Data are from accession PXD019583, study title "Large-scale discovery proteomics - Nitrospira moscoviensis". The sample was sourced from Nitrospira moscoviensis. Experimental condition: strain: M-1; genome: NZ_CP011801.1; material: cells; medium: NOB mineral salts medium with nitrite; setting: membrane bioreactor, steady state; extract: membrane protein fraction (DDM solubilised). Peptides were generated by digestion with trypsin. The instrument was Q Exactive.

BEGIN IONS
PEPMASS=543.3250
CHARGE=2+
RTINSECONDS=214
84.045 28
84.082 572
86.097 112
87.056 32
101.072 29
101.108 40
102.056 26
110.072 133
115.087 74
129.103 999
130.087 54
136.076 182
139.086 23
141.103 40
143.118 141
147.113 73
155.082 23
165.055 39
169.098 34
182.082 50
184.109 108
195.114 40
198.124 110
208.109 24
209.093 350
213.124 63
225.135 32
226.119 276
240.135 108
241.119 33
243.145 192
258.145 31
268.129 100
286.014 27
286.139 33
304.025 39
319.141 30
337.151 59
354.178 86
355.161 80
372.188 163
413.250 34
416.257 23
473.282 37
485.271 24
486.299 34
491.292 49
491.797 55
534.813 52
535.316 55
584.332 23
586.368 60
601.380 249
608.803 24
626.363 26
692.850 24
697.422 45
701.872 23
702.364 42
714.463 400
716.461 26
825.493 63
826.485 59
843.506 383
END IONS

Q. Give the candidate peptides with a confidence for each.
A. NKEIGQRLK (0.99)

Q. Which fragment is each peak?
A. 84.045 is immonium E-H2O | 84.082 is immonium K-NH3 | 86.097 is immonium L/I | 87.056 is a1 | 101.072 is immonium Q | 101.108 is immonium K | 102.056 is immonium E | 129.103 is y1-H2O | 130.087 is y1-NH3 | 147.113 is y1 | 225.135 is b2-H2O | 226.119 is b2-NH3 | 243.145 is b2 | 354.178 is b3-H2O | 355.161 is b3-NH3 | 372.188 is b3 | 413.250 is y7-H2O^2 | 485.271 is b4 | 534.813 is parent-NH3^2 | 535.316 is parent-NH3^2 13C | 601.380 is y5 | 714.463 is y6 | 825.493 is y7-H2O | 826.485 is y7-NH3 | 843.506 is y7

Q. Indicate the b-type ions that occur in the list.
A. b2, b3 and b4.

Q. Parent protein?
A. Transcriptional regulator, LuxR family (NITMOv2_4457, A0A0K2GIR6), residues 46 to 54.